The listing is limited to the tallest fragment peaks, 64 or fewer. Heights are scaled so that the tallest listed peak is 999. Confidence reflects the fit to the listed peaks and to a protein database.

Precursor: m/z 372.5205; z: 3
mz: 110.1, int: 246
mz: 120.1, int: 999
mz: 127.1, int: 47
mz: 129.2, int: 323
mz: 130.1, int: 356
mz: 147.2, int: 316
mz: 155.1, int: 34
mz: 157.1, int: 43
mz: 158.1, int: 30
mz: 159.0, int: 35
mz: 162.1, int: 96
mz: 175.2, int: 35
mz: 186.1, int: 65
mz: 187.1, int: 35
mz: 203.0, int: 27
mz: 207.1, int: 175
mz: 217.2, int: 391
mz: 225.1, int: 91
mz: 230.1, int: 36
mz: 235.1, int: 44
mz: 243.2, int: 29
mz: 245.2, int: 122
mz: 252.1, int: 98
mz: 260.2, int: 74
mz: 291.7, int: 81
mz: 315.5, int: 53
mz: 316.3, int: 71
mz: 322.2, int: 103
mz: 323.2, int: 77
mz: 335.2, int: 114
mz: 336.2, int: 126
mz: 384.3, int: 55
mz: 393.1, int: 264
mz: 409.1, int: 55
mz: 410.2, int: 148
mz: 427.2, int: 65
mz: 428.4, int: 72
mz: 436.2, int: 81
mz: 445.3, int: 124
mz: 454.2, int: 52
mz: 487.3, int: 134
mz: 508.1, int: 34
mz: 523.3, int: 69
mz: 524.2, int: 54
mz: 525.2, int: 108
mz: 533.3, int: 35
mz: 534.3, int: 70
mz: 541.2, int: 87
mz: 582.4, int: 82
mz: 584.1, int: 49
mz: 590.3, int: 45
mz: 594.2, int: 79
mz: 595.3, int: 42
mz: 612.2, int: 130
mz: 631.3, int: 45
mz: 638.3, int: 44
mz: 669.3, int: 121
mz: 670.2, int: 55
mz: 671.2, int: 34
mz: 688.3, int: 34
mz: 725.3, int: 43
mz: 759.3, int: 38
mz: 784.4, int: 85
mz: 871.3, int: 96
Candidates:
1) QMQPQDQLK 35%
2) another sequence or form 65%
Interpreted peaks:
y1: 147.2
y4²⁺: 252.1
y5: 631.3
y5²⁺: 316.3
y1-H2O: 129.2

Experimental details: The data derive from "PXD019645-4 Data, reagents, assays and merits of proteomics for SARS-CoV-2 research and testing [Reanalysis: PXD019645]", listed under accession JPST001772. Spectral libraries for DIA and PRM assays of viral proteins were also generated. Cell lysates digested, fractionated, analysed by LC-MS/MS on an Orbitrap Fusion Lumos. Digest: trypsin. MS instrument: Orbitrap Fusion Lumos. The fragment scans are low resolution (about ±0.5 m/z).